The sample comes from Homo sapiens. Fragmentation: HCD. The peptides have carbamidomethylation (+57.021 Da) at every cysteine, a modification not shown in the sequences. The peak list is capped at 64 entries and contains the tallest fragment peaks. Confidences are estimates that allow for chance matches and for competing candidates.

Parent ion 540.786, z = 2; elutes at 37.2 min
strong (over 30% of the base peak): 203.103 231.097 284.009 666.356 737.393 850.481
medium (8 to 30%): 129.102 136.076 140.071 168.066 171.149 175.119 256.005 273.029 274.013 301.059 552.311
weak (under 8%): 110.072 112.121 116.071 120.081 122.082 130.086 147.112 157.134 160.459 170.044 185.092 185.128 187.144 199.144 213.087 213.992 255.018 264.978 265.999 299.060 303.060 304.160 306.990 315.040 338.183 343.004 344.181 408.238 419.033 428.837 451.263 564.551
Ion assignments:
ion	m/z
y1 +R	175.119
y2 +Y	338.183
y3 +L	451.263
y4 +T	552.311
y5 +N	666.356
y6 +A	737.393
y7 +I	850.481
b2 +TE	231.097
b3 +I	344.181
b2-H2O	213.087
a2	203.103
internal IA-CO	157.134
internal IA	185.128
Imm-Y	136.076
Ranked matches:
* TEIANTLYR	99%
Modified residues: none; Molecular formula: C47H77N13O16; Cleavages seen: 7 of 8; From protein: Exosome complex component RRP42 (EXOSC7, Q15024); Taxon: Homo sapiens; Residues the ladder does not order: T1-E2